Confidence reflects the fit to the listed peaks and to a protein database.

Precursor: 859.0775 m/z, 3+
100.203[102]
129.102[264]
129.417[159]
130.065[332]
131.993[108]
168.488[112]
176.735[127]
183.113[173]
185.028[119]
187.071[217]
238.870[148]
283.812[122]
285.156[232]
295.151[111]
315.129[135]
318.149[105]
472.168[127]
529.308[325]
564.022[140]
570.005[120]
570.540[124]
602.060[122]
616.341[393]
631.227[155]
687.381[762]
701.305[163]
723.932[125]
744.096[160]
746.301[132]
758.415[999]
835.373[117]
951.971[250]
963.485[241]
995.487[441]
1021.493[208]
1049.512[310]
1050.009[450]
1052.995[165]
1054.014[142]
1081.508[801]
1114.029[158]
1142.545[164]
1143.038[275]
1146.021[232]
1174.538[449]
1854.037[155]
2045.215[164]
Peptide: AGVGEGDSGGVERDDIGM(ox)VAASPVASR
Confidence: high
Other contenders: none found
PTMs: oxidation on M18 | Mass error: +4.9 ppm | Share of listed intensity explained: 64% | Backbone bonds with an ion: 11 of 26 | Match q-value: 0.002 | Source protein: ESX-3 secretion system protein EccA3 (eccA3, P9WPI3) | Residues: 2-28 | Residues whose order the peaks leave open: A1-V3, G9-D15, I16-V19, P23-R27
Assigned peaks: internal GE (187.071); b4 (285.156); internal IGM(ox) (318.149); y5 (529.308); y6 (616.341); y7 (687.381); b15²⁺ (701.305); y8 (758.415); y19²⁺ (951.971); y20-CH4SO²⁺ (963.485); y20²⁺ (995.487); y22-CH4SO²⁺ (1049.512); y22-CH4SO²⁺ 13C (1050.009); y21²⁺ (1052.995); y22²⁺ (1081.508); y23-CH4SO²⁺ (1114.029); y24-CH4SO²⁺ (1142.545); y24-CH4SO²⁺ 13C (1143.038); y23²⁺ (1146.021); y24²⁺ (1174.538)

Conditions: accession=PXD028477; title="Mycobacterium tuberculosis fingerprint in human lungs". The study's record names Homo sapiens and Mycobacterium tuberculosis H37Rv. The sample: material: exhaled breath condensate; extract: total protein, trypsin digest. Digestion enzyme: trypsin. The data come from Q Exactive HF-X.